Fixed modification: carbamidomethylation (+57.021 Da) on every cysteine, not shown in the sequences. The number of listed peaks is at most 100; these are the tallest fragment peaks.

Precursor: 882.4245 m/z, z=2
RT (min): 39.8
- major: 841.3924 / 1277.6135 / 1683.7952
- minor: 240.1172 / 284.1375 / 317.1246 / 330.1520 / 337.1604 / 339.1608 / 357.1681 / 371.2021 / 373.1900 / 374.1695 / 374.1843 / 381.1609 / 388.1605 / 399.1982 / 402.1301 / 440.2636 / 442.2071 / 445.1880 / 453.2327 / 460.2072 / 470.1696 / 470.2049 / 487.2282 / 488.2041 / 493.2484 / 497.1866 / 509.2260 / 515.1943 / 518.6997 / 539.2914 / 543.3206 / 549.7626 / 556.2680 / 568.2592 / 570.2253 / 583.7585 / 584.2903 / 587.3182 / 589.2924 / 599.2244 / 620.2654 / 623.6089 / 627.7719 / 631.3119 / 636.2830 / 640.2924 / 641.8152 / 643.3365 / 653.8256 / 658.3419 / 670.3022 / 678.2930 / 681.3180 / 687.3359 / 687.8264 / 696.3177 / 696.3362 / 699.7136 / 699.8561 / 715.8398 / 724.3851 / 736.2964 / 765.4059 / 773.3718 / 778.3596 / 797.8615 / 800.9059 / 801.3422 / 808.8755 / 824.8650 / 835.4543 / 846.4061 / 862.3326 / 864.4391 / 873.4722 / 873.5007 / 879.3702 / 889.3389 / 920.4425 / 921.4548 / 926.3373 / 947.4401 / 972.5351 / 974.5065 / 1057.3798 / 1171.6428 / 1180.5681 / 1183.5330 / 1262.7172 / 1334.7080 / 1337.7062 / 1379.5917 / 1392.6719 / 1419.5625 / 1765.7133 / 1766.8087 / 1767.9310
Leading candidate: AVMANPPYFDDPSALR
Match confidence: 0.90
Also possible: none close
Molecular formula: C79H118N20O24S
Calculated monoisotopic mass: 1762.8349 Da
Precursor mass error: -0.2 ppm
Share of listed intensity explained: 37%
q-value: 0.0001
Observed mass: 1762.834 Da
Annotated peaks: 1277.6135 y11; 487.2282 b5; 470.2049 b5-NH3; 543.3206 y5; 1180.5681 y10; 658.3419 y6; 696.3362 y12²⁺; 620.2654 int. PPYFD; 317.1246 int. MAN; 373.1900 b4; 584.2903 b6; 687.3359 y12-H2O²⁺; 284.1375 b3-H2O; 920.4425 y8; 687.8264 y12-NH3²⁺; 773.3718 y7

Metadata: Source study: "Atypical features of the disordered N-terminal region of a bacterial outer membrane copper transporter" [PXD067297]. Biological source: Caulobacter vibrioides NA1000. Experimental condition: strain: NA1000; medium: PYE. Cleavage enzyme: trypsin. Spectrometer: timsTOF Pro.